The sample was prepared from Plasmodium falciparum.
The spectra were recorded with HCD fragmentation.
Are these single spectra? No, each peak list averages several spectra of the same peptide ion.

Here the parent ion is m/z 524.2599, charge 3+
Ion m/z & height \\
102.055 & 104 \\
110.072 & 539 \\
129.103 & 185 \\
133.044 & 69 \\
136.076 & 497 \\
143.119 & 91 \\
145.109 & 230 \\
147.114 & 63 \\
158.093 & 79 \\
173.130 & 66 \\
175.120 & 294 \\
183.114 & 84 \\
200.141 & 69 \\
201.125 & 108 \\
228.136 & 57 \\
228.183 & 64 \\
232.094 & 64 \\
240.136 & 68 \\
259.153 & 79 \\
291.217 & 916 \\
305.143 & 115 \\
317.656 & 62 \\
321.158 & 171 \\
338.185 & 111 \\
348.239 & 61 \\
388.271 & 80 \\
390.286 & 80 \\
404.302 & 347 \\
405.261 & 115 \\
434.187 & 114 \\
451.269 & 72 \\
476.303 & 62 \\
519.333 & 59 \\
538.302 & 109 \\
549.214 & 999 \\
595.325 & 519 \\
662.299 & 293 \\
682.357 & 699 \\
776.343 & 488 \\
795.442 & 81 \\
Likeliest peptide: [iTRAQ4plex]-C[Carbamidomethyl]EDINISGSLYR
P(correct): 99%
Formula: C63[13C]3H107N18[15N]O23S
Share of listed intensity explained: 66%
Cleavages seen: 11 of 11
Annotation: Imm-E = 102.055 | Imm-C(cam) = 133.044 | Imm-Y = 136.076 | tag ion = 145.109 | y1-17 = 158.093 | int(IS-28) = 173.130 | y1 = 175.120 | int(IS-18) = 183.114 | int(IN-28) = 200.141 | int(IS) = 201.125 | int(IN) = 228.136 | int(SGS) = 232.094 | b1 = 305.143 | y2-17 = 321.158 | y2 = 338.185 | b2 = 434.187 | y3 = 451.269 | y4 = 538.302 | b3 = 549.214 | y5 = 595.325 | b4 = 662.299 | y6 = 682.357 | b5 = 776.343 | y7 = 795.442